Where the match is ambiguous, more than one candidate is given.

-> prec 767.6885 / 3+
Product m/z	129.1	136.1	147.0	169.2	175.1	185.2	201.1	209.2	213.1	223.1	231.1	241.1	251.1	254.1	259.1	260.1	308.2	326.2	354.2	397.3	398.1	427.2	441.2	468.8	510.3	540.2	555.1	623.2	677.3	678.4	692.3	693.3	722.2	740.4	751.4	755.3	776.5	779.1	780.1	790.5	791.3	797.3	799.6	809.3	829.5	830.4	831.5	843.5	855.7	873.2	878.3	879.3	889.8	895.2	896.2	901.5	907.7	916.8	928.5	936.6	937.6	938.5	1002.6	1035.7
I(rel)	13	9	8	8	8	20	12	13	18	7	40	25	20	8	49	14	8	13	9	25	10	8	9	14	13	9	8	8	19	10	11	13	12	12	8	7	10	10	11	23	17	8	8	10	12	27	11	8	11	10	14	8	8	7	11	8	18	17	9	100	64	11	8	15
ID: EEISSS[+79.9663]DDDAHVPVTEIHLK - 0.80 or EEISS[+79.9663]SDDDAHVPVTEIHLK - 0.10 or EEIS[+79.9663]SSDDDAHVPVTEIHLK - 0.05
These differ only in where the modification sits.
Protein match: CTP-dependent diacylglycerol kinase 1 (DGK1, Q12382)
Protein positions: 41-60
Assigned peaks under the best match: 129.1 = y1-H2O, 147.0 = y1, 231.1 = a2, 241.1 = b2-H2O, 259.1 = b2, 354.2 = b3-H2O, 397.3 = y3, 441.2 = b4-H2O, 468.8 = y8^2, 510.3 = y4, 740.4 = y6, 829.5 = y15-H3PO4^2, 878.3 = y15^2, 936.6 = y8, 937.6 = y8 M+1, 1035.7 = y9

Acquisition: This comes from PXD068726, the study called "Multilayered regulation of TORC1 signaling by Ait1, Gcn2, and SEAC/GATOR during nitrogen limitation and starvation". The sample was obtained from Saccharomyces cerevisiae. Peptides were generated by digestion with trypsin. Tandem mass spectra were obtained on Orbitrap Fusion Lumos. Fragment m/z values are accurate only to about 0.5.